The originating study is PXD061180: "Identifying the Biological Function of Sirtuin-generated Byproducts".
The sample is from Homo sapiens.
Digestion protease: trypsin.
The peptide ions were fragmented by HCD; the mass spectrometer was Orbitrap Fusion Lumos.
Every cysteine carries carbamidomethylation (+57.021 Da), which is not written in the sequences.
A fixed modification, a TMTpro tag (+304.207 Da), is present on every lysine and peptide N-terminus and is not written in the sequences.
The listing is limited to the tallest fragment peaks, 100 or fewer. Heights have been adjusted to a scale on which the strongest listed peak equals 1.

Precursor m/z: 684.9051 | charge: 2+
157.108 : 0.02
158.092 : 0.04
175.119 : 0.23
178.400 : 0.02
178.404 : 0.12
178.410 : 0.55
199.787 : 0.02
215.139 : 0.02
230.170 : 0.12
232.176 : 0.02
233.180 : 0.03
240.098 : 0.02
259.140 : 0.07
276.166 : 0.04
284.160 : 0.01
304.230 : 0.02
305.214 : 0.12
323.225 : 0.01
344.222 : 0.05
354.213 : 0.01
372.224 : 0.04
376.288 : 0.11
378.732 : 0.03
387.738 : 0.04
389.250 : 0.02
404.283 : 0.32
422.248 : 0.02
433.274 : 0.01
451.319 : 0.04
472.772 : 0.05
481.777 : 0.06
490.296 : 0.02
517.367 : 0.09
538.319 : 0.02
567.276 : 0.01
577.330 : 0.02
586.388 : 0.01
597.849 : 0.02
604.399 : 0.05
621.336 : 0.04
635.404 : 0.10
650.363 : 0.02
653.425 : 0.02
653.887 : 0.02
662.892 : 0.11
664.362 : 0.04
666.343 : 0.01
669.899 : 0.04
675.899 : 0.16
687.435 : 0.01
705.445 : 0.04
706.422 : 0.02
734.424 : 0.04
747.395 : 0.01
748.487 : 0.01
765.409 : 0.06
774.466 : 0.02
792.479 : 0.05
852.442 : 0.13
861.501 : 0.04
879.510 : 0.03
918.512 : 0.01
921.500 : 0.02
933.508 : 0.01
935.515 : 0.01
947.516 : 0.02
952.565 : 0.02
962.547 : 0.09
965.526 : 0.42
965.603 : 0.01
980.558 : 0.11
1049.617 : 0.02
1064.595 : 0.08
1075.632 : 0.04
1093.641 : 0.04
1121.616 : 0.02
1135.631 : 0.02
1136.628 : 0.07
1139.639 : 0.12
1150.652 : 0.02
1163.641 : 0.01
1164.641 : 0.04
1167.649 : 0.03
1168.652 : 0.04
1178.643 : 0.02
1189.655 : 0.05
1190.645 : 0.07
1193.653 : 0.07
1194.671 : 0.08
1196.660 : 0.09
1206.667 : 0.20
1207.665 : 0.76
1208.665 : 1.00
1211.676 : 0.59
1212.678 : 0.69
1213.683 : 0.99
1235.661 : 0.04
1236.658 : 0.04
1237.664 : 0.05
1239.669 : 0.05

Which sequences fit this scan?
VLSTSSTLTR
Estimated confidence: very high
Other possibilities: none found

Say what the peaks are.
ion	m/z
y9	965.526
b1	404.283
y1	175.119
precursor-H2O(2+)	675.899
y8	852.442
tag ion	305.214
a1	376.288
b7	980.558
b2	517.367
b7-H2O	962.547
y2-NH3	259.140
y7	765.409
b5	792.479
b3	604.399
y3-NH3	372.224
b4	705.445
b6-H2O	861.501
y6	664.362
b8-H2O	1075.632
y1-NH3	158.092
y2	276.166
b8	1093.641
b6	879.510
y9-H2O	947.516
y5	577.330
b5-H2O	774.466
a7	952.565
y4	490.296
y3	389.250
y1-H2O	157.108
b3-H2O	586.388
b4-H2O	687.435
y7-H2O	747.395

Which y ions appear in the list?
y1, y2, y3, y4, y5, y6, y7, y8 and y9.

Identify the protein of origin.
Integrin beta-4 (ITGB4, P16144), residues 1481 to 1490.